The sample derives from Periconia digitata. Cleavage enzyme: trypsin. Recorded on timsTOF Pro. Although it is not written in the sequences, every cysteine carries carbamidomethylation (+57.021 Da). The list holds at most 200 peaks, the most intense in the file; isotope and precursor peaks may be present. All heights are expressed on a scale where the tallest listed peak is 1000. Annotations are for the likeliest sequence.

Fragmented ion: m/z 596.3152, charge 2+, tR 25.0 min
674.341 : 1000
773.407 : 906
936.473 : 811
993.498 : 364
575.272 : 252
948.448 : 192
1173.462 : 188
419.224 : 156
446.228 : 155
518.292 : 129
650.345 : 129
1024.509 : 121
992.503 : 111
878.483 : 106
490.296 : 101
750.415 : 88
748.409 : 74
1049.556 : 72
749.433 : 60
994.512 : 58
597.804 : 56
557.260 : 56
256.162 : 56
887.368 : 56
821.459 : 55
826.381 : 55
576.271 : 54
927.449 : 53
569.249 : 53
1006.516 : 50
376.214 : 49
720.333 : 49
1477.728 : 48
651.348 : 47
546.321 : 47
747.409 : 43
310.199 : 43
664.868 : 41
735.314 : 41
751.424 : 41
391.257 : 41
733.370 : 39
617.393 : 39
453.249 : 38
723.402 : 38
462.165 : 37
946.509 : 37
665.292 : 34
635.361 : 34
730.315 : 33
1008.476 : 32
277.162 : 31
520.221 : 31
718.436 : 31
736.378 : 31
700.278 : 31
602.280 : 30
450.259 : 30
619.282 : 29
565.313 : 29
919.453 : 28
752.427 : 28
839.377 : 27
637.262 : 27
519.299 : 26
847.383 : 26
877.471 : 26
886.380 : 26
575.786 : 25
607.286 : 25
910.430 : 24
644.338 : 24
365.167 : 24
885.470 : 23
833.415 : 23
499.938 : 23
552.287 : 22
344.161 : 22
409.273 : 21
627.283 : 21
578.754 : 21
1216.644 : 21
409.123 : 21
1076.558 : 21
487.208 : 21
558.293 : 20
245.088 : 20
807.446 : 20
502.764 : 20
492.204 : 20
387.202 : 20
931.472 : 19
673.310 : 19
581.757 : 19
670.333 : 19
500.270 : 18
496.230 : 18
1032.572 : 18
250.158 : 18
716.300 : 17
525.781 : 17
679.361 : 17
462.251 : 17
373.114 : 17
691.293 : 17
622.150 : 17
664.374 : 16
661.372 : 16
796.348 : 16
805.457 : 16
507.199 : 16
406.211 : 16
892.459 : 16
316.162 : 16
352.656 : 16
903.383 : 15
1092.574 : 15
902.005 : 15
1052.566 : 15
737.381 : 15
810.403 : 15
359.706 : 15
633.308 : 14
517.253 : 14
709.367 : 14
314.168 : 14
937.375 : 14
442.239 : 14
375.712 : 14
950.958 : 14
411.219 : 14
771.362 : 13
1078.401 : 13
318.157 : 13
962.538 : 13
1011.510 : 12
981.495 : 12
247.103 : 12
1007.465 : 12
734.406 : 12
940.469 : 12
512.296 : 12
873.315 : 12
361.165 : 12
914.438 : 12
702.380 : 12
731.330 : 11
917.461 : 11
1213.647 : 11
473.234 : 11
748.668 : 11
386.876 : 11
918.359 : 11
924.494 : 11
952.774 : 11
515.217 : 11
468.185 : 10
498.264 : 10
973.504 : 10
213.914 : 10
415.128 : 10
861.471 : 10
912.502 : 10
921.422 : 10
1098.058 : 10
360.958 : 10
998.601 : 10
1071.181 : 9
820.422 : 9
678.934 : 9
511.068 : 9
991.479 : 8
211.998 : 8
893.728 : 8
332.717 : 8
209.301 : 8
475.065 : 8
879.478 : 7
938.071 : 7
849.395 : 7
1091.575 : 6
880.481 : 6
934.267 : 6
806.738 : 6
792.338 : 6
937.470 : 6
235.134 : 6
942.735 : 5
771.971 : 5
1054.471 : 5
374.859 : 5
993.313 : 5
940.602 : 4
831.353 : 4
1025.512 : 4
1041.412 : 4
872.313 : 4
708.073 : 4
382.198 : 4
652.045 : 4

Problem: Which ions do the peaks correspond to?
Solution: 446.228 [y(4)] | 575.272 [y(5) +E] | 674.341 [y(6) +V] | 773.407 [y(7) +V] | 387.202 [y(7)++] | 936.473 [y(8) +Y] | 1049.556 [y(9) +L] | 256.162 [b(3) +AAL] | 419.224 [b(4) +Y] | 518.292 [b(5) +V] | 557.260 [y(5)-H2O] | 919.453 [y(8)-NH3] | 552.287 [y(10)-NH3++] | 490.296 [a(5)] | 519.299 [b(5) M+1] | 576.271 [y(5) M+1] | 937.470 [y(8) M+1]

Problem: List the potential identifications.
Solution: AALYVVEAAER, probability 99%

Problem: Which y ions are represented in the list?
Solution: y4, y5, y6, y7, y8 and y9.